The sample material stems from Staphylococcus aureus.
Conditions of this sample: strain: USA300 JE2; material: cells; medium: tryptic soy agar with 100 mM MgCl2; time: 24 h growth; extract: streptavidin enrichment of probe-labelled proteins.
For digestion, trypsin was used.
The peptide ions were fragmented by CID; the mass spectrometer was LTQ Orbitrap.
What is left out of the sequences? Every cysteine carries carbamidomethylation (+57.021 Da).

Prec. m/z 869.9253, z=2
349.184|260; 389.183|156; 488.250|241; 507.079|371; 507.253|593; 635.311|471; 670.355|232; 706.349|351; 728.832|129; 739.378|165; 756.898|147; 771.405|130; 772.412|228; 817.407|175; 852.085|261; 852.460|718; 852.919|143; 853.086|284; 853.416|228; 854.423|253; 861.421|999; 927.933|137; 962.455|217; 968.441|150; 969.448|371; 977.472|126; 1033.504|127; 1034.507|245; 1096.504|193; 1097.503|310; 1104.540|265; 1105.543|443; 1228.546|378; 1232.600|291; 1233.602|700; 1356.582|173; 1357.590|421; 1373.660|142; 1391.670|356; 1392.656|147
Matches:
1. VALVEMQDFAQGTSSR | firm, 99%
Modifications: none | Formula: C73H119N21O26S | Mass error: +0.3 ppm | Organism: Staphylococcus aureus | Residues whose order the peaks leave open: V1-V4, E5-M6, G12-T13, S14-R16
Peak identities: y3+ at 349.184, y5+ at 507.253, y6+ at 635.311, y7+ at 706.349, b7+ at 771.405, y8+ at 853.416, y9+ at 968.441, b9+ at 1033.504, y10+ at 1096.504, b10+ at 1104.540, b11+ at 1232.600, y12+ at 1356.582